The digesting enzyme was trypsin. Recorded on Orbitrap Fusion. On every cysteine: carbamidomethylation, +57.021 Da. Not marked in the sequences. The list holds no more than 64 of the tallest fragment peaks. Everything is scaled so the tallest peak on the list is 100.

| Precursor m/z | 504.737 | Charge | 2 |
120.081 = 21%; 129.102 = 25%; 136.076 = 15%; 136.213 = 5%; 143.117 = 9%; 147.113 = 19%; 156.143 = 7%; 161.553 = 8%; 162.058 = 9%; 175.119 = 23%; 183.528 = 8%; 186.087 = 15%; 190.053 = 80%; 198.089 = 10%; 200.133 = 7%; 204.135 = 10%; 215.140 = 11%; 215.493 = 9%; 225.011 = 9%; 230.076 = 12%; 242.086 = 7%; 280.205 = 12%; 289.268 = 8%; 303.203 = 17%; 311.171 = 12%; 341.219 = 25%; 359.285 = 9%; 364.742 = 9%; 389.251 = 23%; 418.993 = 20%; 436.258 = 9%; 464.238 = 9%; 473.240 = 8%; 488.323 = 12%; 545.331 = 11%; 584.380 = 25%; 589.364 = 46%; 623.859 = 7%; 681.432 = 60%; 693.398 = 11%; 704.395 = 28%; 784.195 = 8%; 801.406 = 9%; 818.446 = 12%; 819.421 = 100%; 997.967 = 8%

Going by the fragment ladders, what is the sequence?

The uncharged mass of the precursor at m/z 504.737 (2+) is 1007.459 Da.

y ions read from the C-terminal end; the starting point is water plus a proton (19.018):
y1 147.113: +128.095 = K
y2 204.135: +57.022 = G
y3 303.203: +99.068 = V
y? 589.364: +286.161 = a stretch of undetermined residues
y? 704.395: +115.031 = D
y? 819.421: +115.026 = D
What remains between the final y ion and the whole peptide (MH+)? 189.05 = M(+15.99) with the terminal +42.01

Reading, N- to C-terminus: [Acetyl]-M[Oxidation]DD<gap 286.161>VGK (unresolved stretches are given as masses).

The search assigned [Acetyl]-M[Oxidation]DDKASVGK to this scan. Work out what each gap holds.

- KAS: calculated 286.164, observed 286.161
Its calculated mass is 1007.459 Da, and the precursor gives 1007.459.

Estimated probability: 0.99
Peak annotations: 129.102 [y1-H2O]; 147.113 [y1]; 162.058 [a1]; 190.053 [b1]; 204.135 [y2]; 303.203 [y3]; 589.364 [y6]; 704.395 [y7]; 801.406 [y8-H2O]; 819.421 [y8]